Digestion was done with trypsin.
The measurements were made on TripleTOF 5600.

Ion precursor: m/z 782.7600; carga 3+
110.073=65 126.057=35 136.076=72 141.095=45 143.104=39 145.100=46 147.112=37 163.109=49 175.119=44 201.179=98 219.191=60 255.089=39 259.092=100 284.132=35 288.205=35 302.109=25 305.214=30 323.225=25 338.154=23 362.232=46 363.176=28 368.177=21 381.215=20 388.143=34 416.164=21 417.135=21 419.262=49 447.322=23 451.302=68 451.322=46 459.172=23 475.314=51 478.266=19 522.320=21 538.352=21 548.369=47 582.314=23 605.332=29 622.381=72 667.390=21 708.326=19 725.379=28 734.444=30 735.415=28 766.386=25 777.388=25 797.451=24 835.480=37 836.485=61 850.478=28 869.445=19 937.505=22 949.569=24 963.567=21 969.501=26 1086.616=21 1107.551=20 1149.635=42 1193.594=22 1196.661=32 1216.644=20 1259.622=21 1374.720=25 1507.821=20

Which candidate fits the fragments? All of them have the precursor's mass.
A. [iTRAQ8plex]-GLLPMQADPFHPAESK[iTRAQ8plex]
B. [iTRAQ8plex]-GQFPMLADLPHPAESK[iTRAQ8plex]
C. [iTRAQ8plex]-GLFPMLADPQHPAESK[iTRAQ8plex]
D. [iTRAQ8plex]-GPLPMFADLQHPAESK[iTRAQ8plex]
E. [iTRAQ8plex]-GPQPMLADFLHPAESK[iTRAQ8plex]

[iTRAQ8plex]-GLFPMLADPQHPAESK[iTRAQ8plex] (C).

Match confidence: 0.99
Fragment assignments: 622.381 = b3+; 110.073 = immonium H; 475.314 = b2+; 362.232 = b1+; 451.322 = y1+; 1149.635 = b8+; 835.480 = y5+; 305.214 = cleaved tag; 363.176 = int. PQH; 850.478 = b5+; 1374.720 = b10+; 447.322 = a2+; 538.352 = y2+; 963.567 = b6+; 667.390 = y3+; 478.266 = y6-NH3++